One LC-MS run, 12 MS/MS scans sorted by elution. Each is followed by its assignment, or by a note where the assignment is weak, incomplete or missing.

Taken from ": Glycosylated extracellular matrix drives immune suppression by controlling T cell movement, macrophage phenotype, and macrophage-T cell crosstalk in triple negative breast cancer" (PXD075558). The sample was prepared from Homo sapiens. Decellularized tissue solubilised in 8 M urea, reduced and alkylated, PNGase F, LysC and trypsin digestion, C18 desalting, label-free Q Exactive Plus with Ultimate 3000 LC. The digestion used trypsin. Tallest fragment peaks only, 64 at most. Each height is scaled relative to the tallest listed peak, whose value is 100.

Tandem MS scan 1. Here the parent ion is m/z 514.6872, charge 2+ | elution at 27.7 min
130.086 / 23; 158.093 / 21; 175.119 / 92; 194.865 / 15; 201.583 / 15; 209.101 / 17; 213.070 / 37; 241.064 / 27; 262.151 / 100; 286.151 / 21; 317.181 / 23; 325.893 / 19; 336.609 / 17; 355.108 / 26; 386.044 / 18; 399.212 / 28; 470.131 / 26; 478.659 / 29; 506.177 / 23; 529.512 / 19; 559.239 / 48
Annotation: y1 175.12, y2 262.15, y3 399.21, y4 559.24, b2 241.06, b3 355.11, b4 470.13, y1-NH3 158.09, a2 213.07, prec-NH3++ 506.18
Match: C[Pyro-carbamidomethyl]PNDC[Carbamidomethyl]HSR
Match confidence: 0.75
Competing matches: something unlisted, 0.25

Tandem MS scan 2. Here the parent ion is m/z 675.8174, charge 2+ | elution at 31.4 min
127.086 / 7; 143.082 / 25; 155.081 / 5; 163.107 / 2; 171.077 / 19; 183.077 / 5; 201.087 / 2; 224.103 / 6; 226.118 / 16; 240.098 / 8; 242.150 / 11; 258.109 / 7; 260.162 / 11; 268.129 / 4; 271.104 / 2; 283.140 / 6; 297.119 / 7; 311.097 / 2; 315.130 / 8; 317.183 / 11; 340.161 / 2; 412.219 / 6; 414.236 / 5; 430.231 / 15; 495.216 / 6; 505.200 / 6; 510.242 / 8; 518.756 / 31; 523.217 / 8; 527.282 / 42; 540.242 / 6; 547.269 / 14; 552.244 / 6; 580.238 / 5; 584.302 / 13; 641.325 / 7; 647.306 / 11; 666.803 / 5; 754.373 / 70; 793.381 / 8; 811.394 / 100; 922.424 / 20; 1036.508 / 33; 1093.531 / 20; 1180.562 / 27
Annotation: y2 260.16, y3 317.18, y4 430.23, y5 527.28, y6 584.30, y7 641.33, y8 754.37, y9 811.39, y11 1036.51, y11++ 518.76, y12 1093.53, y12++ 547.27, y13 1180.56, y14++ 647.31, b2 171.08, b3 258.11, b4 315.13, b6 540.24, y2-H2O 242.15, y4-H2O 412.22, y10-NH3 922.42, y11-NH3++ 510.24, b3-H2O 240.10, b4-H2O 297.12, b6-NH3 523.22, b7-NH3 580.24, a2 143.08, int. GP-CO 127.09, int. GP 155.08, int. P[Oxidation]S-H2O 183.08, int. P[Oxidation]S 201.09, int. PQ 226.12, int. GPP[Oxidation] 268.13, int. GPQ 283.14, int. GPQG 340.16
Match: GP[Oxidation]SGPQGP[Oxidation]GGPP[Oxidation]GP[Oxidation]K
Match confidence: 0.75
Competing matches: something unlisted, 0.25

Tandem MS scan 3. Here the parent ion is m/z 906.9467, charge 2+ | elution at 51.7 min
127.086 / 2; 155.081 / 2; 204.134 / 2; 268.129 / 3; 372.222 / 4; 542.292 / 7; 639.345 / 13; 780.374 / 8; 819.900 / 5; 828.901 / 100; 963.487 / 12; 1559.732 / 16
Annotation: y2 204.13, y4 372.22, y6 542.29, y7 639.35, y11 963.49, y18 1559.73, y18++ 780.37, y19++ 828.90, y19-H2O++ 819.90, int. GP-CO 127.09, int. GP 155.08, int. GPP[Oxidation] 268.13
Match: VGPP[Oxidation]GPSGNAGPP[Oxidation]GPP[Oxidation]GPAGK
Match confidence: 0.35
Competing matches: something unlisted, 0.65

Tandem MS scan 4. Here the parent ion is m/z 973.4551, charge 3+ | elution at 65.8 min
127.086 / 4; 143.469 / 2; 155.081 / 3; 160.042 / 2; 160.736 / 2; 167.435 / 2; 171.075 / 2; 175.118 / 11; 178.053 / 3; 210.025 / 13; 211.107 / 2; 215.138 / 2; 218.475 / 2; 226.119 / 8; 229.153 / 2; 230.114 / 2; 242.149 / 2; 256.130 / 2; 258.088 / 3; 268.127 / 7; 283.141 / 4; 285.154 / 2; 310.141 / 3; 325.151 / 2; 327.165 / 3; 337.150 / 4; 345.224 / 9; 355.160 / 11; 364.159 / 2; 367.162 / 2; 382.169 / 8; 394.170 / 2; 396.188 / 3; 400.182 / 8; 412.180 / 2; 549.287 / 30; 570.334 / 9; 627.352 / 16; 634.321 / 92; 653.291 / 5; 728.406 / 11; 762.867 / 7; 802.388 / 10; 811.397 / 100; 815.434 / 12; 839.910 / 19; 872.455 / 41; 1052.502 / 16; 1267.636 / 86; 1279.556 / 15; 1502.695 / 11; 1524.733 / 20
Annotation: y1 175.12, y3 345.22, y5 570.33, y6 627.35, y7 728.41, y8 815.43, y9 872.46, y11++ 549.29, y13 1267.64, y13++ 634.32, y16 1524.73, y16++ 762.87, y17++ 811.40, y18++ 839.91, y23++ 1052.50, b2 155.08, b3 256.13, b5 400.18, y17-H2O++ 802.39, b5-H2O 382.17, b8-H2O 653.29, b16-H2O 1279.56, a2 127.09, int. P[Oxidation]G 171.08, int. PP[Oxidation] 211.11, int. PQ 226.12, int. GPP[Oxidation] 268.13, int. GPQ 283.14, int. GPP[Oxidation]G 325.15, int. SGPP[Oxidation] 355.16, int. P[Oxidation]GPQ 396.19
Match: GPTGSP[Oxidation]GTSGPP[Oxidation]GSAGPP[Oxidation]GSP[Oxidation]GPQGSTGPQGIR
Match confidence: 0.70
Competing matches: something unlisted, 0.30

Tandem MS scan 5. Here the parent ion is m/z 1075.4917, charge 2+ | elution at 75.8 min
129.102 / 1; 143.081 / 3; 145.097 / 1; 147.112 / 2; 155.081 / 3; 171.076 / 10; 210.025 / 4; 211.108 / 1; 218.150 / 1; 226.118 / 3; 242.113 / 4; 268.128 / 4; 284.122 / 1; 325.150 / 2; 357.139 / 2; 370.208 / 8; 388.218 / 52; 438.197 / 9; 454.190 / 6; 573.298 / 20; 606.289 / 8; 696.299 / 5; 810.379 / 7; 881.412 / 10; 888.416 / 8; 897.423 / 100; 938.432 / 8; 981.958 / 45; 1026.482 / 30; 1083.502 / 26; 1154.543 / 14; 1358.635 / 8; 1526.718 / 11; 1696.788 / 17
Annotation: y1 147.11, y2 218.15, y4 388.22, y6 573.30, y11 1026.48, y12 1083.50, y13 1154.54, y15 1358.64, y17 1526.72, y19 1696.79, y20++ 897.42, b4 357.14, b5 454.19, y1-H2O 129.10, y4-H2O 370.21, y20-H2O++ 888.42, int. P[Oxidation]G-CO 143.08, int. GP 155.08, int. P[Oxidation]G 171.08, int. PP[Oxidation] 211.11, int. GPA 226.12, int. QP[Oxidation] 242.11, int. P[Oxidation]GP 268.13, int. GPP[Oxidation]G 325.15, int. P[Oxidation]GPP[Oxidation]G 438.20
Match: GEP[Oxidation]GPP[Oxidation]GPAGFAGPP[Oxidation]GADGQP[Oxidation]GAK
Match confidence: 0.35
Competing matches: something unlisted, 0.65

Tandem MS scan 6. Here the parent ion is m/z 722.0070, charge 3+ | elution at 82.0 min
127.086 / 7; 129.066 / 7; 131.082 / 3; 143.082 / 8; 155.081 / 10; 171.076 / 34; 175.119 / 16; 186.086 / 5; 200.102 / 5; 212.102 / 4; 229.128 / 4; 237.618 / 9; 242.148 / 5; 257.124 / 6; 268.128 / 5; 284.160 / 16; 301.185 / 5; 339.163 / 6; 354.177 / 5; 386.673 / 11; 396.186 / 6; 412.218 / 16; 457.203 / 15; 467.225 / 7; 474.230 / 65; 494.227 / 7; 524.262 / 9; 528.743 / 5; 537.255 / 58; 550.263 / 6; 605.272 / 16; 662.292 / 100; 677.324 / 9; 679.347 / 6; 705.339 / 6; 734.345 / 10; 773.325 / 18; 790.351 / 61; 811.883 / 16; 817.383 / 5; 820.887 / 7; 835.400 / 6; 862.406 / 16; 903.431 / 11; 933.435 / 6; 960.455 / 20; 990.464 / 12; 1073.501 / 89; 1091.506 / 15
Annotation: y1 175.12, y4 474.23, y4++ 237.62, y5 605.27, y6 662.29, y7 790.35, y8 903.43, y9 960.46, y10 1073.50, y10++ 537.26, y17++ 820.89, b2 129.07, b3 200.10, b4 257.12, b5 354.18, b6 467.23, b9 734.35, b11 862.41, b12 933.44, b13 990.46, b14 1091.51, y4-NH3 457.20, y7-NH3 773.33, y7-H2O++ 386.67, y10-NH3++ 528.74, y17-H2O++ 811.88, a4 229.13, int. GP-CO 127.09, int. AA 143.08, int. GP 155.08, int. P[Oxidation]G 171.08, int. QG 186.09, int. LQ 242.15, int. GPP[Oxidation] 268.13, int. P[Oxidation]GL 284.16, int. AGPP[Oxidation] 339.16, int. P[Oxidation]GLQ 412.22
Match: GAAGPP[Oxidation]GPP[Oxidation]GAAGTP[Oxidation]GLQGMP[Oxidation]GER
Match confidence: 0.65
Competing matches: something unlisted, 0.35

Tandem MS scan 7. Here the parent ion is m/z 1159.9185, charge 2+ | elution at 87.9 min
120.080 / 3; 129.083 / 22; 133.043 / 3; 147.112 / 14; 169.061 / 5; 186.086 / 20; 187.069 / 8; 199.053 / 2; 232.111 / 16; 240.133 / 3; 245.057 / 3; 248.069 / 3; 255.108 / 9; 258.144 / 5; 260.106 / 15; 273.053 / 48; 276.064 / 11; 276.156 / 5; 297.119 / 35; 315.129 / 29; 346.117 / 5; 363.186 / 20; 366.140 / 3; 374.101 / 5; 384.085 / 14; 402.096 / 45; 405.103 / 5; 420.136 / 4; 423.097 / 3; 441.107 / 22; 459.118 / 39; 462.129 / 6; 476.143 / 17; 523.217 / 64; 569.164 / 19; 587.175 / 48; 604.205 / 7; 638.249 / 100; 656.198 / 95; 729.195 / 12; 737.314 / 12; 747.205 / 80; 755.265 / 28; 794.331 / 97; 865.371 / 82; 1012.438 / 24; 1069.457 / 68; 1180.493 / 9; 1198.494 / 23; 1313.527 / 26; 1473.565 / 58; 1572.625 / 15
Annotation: y1 147.11, y2 276.16, y3 363.19, y4 523.22, y5 638.25, y6 737.31, y7 794.33, y8 865.37, y9 1012.44, y10 1069.46, y11 1198.49, y12 1313.53, y13 1473.57, y14 1572.63, b2 273.05, b3 402.10, b4 459.12, b5 587.18, b6 747.21, y2-H2O 258.14, y11-H2O 1180.49, b3-H2O 384.09, b4-H2O 441.11, b5-H2O 569.16, b6-H2O 729.20, a2 245.06, a3 374.10, int. EG-H2O 169.06, int. GQ 186.09, int. EG 187.07, int. C[Carbamidomethyl]V-CO 232.11, int. C[Carbamidomethyl]S 248.07, int. C[Carbamidomethyl]V 260.11, int. C[Carbamidomethyl]D 276.06, int. EGQ-H2O 297.12, int. EGQ 315.13, int. GQC[Carbamidomethyl] 346.12, int. C[Carbamidomethyl]VC[Carbamidomethyl] 420.14, int. C[Carbamidomethyl]DEG 462.13, imm. F 120.08, imm. C(cam) 133.04
Match: C[Pyro-carbamidomethyl]EEGQC[Carbamidomethyl]VC[Carbamidomethyl]DEGFAGVDC[Carbamidomethyl]SEK
Match confidence: 0.75
Competing matches: something unlisted, 0.25

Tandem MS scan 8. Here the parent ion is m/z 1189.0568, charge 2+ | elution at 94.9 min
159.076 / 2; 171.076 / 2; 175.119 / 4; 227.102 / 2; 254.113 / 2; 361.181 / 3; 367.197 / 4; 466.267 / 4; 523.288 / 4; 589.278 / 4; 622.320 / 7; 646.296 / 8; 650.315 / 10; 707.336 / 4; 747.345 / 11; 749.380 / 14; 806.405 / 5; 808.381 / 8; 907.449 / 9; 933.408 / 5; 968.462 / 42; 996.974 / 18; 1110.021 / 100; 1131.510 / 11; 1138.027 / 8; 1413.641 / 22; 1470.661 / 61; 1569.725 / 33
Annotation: y1 175.12, y3 361.18, y5 589.28, y6 646.30, y7 747.35, y9 933.41, y11 1131.51, y14 1413.64, y15 1470.66, y16 1569.73, y20++ 968.46, y21++ 996.97, y23++ 1110.02, b2 159.08, b9 808.38, b10 907.45, b3-H2O 254.11, int. GP[Oxidation] 171.08, int. P[Oxidation]P[Oxidation] 227.10, int. PP[Oxidation]GV 367.20, int. PP[Oxidation]GVV 466.27, int. PP[Oxidation]GVVG 523.29
Match: TGP[Oxidation]P[Oxidation]GPP[Oxidation]GVVGPQGPTGETGPMGER
Match confidence: 0.70
Competing matches: something unlisted, 0.30

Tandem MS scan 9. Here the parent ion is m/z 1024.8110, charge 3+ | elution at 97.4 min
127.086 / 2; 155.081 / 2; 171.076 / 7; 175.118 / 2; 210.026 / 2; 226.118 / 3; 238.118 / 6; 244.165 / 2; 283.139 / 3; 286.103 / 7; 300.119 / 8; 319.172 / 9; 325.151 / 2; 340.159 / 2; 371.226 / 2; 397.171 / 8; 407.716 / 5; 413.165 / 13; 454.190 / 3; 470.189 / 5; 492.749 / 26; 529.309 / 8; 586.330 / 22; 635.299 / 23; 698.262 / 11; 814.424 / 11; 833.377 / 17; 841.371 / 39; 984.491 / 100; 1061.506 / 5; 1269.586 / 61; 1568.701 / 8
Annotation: y1 175.12, y3 319.17, y5 529.31, y6 586.33, y8 814.42, y8++ 407.72, y10 984.49, y10++ 492.75, y13 1269.59, y13++ 635.30, y16 1568.70, y17++ 833.38, b2 155.08, b3 283.14, b4 340.16, b12-H2O 1061.51, a2 127.09, int. GP[Oxidation] 171.08, int. PQ 226.12, int. P[Oxidation]GD 286.10, int. P[Oxidation]GE 300.12, int. GPP[Oxidation]G 325.15, int. PP[Oxidation]GE 397.17, int. P[Oxidation]GEP[Oxidation] 413.17, int. P[Oxidation]GEP[Oxidation]G 470.19
Match: GPQGLQGQQGGAGP[Oxidation]TGPP[Oxidation]GEP[Oxidation]GDP[Oxidation]GPMGPIGSR
Match confidence: 0.20
Competing matches: GPQGLQGQQGGAGPTGP[Oxidation]P[Oxidation]GEP[Oxidation]GDP[Oxidation]GPMGPIGSR, 0.15; something unlisted, 0.65
The peaks do not settle the modification site.

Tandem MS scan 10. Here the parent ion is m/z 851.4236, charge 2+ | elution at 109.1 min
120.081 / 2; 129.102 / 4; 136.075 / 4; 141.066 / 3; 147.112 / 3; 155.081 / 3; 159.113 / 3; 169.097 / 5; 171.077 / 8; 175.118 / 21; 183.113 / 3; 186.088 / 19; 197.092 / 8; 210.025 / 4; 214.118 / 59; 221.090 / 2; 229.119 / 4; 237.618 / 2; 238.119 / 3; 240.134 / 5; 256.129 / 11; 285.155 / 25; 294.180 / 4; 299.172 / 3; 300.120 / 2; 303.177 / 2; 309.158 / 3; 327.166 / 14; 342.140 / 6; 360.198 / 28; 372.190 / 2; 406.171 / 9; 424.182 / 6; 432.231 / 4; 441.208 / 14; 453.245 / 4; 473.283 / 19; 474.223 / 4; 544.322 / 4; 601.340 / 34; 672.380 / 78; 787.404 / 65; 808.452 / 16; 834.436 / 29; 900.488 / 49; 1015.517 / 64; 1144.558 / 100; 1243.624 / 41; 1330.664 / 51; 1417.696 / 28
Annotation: y1 175.12, y2 303.18, y3 360.20, y4 473.28, y5 544.32, y6 601.34, y7 672.38, y8 787.40, y9 900.49, y10 1015.52, y11 1144.56, y12 1243.62, y13 1330.66, y14 1417.70, b2 214.12, b3 285.16, b4 372.19, b2-NH3 197.09, b5-H2O 441.21, int. NA 186.09, int. VE 229.12, int. IGQ 299.17
Match: VNASSVEDIDAGAIGQR
Match confidence: 0.99
Chemical formula: C69H116N22O28 | Calculated monoisotopic mass: 1700.8329 Da | Mass error: -0.2 ppm | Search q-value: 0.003 | Protein: Drebrin (DBN1, Q16643) | Residues the ladder does not order: V1-N2

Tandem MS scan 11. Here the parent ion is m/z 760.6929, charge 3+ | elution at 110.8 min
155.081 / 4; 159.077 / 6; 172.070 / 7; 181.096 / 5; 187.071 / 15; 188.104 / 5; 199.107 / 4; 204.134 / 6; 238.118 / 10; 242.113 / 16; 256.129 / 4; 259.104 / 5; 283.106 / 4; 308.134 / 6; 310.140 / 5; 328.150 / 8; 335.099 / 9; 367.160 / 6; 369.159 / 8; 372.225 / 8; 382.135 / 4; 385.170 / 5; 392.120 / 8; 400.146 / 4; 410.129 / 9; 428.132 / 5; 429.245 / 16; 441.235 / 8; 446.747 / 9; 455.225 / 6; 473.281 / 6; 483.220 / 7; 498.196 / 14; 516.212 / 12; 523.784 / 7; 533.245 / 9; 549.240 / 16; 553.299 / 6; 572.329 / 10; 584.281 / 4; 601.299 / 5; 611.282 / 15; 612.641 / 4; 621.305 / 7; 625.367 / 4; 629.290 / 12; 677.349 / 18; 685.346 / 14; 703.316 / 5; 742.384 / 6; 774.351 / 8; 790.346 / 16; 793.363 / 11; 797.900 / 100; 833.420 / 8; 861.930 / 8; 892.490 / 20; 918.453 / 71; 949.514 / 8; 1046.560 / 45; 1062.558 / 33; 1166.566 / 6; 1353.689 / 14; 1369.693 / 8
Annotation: y2 204.13, y4 372.23, y5 429.25, y7 625.37, y10 892.49, y10++ 446.75, y11 949.51, y12 1046.56, y12++ 523.78, y15 1353.69, y15++ 677.35, y18++ 797.90, y19++ 833.42, y20++ 861.93, y21++ 918.45, b2 187.07, b3-H2O 283.11, a2 159.08, int. PG 155.08, int. NG 172.07, int. P[Oxidation]GA 242.11, int. NGS 259.10, int. P[Oxidation]GH 308.13, int. P[Oxidation]GAP[Oxidation]GA 483.22, int. P[Oxidation]GAP[Oxidation]GH 549.24
Match: GENGSP[Oxidation]GAP[Oxidation]GAP[Oxidation]GHPGPP[Oxidation]GPVGPAGK
Match confidence: 0.65
Competing matches: something unlisted, 0.35

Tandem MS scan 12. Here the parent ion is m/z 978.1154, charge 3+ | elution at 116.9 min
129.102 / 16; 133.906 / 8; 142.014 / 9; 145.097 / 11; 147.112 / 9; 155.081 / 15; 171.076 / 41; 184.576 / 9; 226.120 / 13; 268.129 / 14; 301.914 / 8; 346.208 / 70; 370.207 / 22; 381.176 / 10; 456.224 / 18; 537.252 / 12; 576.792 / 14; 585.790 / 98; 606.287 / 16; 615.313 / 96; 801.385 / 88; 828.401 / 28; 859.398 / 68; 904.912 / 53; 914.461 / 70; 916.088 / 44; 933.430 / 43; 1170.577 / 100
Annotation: y1 147.11, y4 346.21, y7 615.31, y9 801.39, y13 1170.58, y13++ 585.79, y20++ 904.91, y21++ 933.43, y1-H2O 129.10, y10-H2O++ 456.22, y13-H2O++ 576.79, int. GP 155.08, int. P[Oxidation]G 171.08, int. GPA 226.12, int. P[Oxidation]GP 268.13, int. P[Oxidation]GAK 370.21, int. P[Oxidation]GPP[Oxidation] 381.18
Match: GEP[Oxidation]GPP[Oxidation]GPAGFAGPP[Oxidation]GADGQP[Oxidation]GAKGEPGDAGAK
Match confidence: 0.30
Competing matches: something unlisted, 0.70